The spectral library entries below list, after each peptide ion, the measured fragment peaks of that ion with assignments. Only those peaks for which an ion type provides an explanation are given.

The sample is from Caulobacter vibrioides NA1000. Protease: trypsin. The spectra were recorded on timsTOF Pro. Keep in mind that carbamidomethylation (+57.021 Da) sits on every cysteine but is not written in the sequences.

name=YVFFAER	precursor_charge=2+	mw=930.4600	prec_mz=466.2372
peak_mz	rel. int.	ion
219.111	0.020	int. FA
235.142	0.112	a(2)
263.137	0.024	b(2)
267.149	0.047	int. FF-CO
295.145	0.020	int. FF
304.162	0.026	y(2)
375.196	0.078	y(3)
394.212	0.012	int. VFF
505.240	0.033	y(4)-NH3
522.266	0.220	y(4)
652.310	0.087	y(5)-NH3
669.336	1.000	y(5)
768.404	0.055	y(6)
Confidence: 0.99